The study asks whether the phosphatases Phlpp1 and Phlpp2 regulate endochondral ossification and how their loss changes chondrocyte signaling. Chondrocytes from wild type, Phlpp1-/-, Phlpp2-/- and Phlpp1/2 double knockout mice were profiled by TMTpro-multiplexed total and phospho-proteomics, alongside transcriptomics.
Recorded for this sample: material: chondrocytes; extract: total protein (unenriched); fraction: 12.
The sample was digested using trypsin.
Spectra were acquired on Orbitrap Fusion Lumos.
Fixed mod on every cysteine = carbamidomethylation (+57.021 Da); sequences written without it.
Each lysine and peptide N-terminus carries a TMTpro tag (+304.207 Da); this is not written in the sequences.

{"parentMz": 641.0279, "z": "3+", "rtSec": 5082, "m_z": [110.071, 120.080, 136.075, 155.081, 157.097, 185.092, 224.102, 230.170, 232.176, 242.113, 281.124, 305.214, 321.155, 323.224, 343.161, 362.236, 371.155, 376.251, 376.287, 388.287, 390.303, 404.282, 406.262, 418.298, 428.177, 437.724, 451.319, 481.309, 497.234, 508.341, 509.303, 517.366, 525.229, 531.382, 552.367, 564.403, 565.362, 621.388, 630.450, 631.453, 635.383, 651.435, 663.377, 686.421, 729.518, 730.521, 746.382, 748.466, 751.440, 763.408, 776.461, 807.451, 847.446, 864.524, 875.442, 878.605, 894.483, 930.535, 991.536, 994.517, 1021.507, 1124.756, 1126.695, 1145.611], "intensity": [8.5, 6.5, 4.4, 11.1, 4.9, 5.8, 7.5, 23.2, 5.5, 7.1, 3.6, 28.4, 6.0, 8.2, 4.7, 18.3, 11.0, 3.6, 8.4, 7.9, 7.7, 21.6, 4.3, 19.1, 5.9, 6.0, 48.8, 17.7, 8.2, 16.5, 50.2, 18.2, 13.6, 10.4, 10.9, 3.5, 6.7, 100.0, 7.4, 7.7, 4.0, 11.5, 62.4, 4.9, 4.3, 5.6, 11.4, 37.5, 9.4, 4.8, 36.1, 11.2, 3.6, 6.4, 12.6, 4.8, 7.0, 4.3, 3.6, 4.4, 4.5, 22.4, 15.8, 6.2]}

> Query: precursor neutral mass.
That works out to 1920.062 Da: (m/z − 1.00728) × 3.

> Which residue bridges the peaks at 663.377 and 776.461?
The residue mass of leucine or isoleucine (L/I) is 113.084, which matches the gap of 113.084.

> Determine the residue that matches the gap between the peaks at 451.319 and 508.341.
The gap comes to 57.022. The residue that fits is glycine (G), residue mass 57.021.

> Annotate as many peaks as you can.
y1 451.32, y2 508.34, y3 621.39, y5 807.45, y6 894.48, y7 991.54, y9 1145.61, b1 362.24, b2 509.30, b4 663.38, b5 776.46, b7 930.54, a2 481.31, a4 635.38, a5 748.47, PG internal 155.08, PS-CO internal 157.10, PS internal 185.09, GPS-H2O internal 224.10, GPS internal 242.11, PSGE internal 371.16, PGPSGE internal 525.23, imm F 120.08, cleaved tag 305.21

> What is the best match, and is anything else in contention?
GFPGLPGPSGEP(ox)GK
How sure: probable

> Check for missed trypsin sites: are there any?
There are none.